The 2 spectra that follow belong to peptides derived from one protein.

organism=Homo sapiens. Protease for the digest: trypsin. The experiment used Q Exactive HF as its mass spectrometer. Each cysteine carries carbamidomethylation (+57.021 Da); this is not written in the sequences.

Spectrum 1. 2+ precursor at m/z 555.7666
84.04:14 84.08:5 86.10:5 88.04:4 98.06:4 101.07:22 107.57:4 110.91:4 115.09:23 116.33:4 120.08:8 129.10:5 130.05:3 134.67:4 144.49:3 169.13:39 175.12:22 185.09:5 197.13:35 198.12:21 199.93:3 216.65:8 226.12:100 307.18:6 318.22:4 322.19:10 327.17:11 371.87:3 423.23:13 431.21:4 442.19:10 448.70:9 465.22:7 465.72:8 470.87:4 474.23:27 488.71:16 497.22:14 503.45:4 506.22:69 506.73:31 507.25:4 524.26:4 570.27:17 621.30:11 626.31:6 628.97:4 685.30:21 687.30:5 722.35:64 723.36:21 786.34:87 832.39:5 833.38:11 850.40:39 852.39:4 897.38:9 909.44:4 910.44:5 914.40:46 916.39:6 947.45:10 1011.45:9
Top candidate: VPQTDM[Oxidation]TFR - 99%
Fragment ions:
internal-PQ	226.12
y6	786.34
y6-CH4SO	722.35
y7	914.40
y7-CH4SO	850.40
a2	169.13
b2	197.13
Q immonium	101.07
y1	175.12
internal-PQ-CO	198.12
y5	685.30
y4	570.27
y8-H2O^2	497.22
Q-NH3 immonium	84.04
y3	423.23
internal-PQT	327.17
y5-CH4SO	621.30
internal-PQTD	442.19
y8-CH4SO	947.45
y2	322.19
y7-H2O^2	448.70
y8	1011.45
y7-NH3	897.38
F immonium	120.08
b3-H2O	307.18
D immonium	88.04

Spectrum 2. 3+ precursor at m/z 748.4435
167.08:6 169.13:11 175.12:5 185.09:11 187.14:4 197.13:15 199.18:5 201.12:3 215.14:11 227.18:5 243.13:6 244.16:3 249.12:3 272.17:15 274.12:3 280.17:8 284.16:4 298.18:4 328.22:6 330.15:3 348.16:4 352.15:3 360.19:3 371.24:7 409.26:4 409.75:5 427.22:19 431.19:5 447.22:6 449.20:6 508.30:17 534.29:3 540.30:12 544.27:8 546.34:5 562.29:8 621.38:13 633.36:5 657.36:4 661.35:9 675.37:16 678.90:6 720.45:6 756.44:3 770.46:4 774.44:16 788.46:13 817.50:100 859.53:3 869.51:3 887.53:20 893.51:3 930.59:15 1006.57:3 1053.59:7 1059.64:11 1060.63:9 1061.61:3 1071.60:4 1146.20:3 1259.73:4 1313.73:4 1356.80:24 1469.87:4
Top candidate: VPSYTLILPSLELPVLHVPR - 98%
Fragment ions:
y7	817.50
y12	1356.80
b8	887.53
internal-PSLE	427.22
y4	508.30
b7	774.44
internal-PSYTLI	675.37
b2	197.13
y8	930.59
y2	272.17
y5	621.38
internal-PSLEL	540.30
y9	1059.64
internal-PS	185.09
a2	169.13
internal-TL	215.14
b6	661.35
internal-PSYTL	562.29
internal-LPS-H2O	280.17
y3	371.24
b10-H2O	1053.59
internal-TLI	328.22
internal-PS-H2O	167.08
y6	720.45
b4	447.22
internal-PSYT	449.20
y12^2	678.90
internal-LE	243.13
internal-PVLHV	546.34
internal-LI	227.18
y1	175.12
a6	633.36
internal-LI-CO	199.18
internal-LPS	298.18
b10	1071.60
y13	1469.87
b3	284.16
internal-PSY	348.16
y7^2	409.26
internal-TL-CO	187.14
y11	1259.73
b12	1313.73
a8	859.53
internal-PSY-H2O	330.15
internal-SYT	352.15
b7-H2O	756.44
b8-H2O	869.51
internal-SL	201.12

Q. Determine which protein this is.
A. Apolipoprotein B-100 (APOB, P04114).